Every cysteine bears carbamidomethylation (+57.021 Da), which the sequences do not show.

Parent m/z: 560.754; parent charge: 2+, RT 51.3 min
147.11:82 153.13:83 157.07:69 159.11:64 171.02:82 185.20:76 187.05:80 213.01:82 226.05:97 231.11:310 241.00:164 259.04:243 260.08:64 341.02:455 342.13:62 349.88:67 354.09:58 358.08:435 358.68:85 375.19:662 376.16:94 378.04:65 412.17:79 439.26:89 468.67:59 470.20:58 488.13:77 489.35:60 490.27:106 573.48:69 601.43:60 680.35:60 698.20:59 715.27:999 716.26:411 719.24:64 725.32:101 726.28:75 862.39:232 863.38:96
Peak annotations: y6 = 715.27 | y3 = 375.19 | y6²⁺ = 358.08 | y6 isotope = 716.26 | a2 = 231.11 | b2 = 259.04 | y7 = 862.39 | b2-H2O = 241.00 | y4 = 490.27 | y7 isotope = 863.38 | y3 isotope = 376.16 | y1 = 147.11 | a3 = 378.04
Assignment: EEFPQDPMK
Conf.: confident, 99%
Alternatives: n/a
Modified residues: none | Protein: Pyruvate, phosphate dikinase (ppdK, D6GPQ7) | Species: Filifactor alocis | Neutral mass: 1119.493 Da | Stretches of unproven order: P4-Q5, P7-M8

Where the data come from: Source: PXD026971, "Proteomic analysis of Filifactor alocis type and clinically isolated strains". Taxon: Filifactor alocis. The study compares the whole proteomes of a Filifactor alocis reference strain and nine clinical oral isolates by label-free quantification, in triplicate cultures per strain. Strains carrying the RTX toxin gene ftxA are compared with strains lacking it. Cleavage enzyme: trypsin. Instrument: Orbitrap Fusion; fragmentation: HCD. The fragment scans are low resolution (about ±0.5 m/z).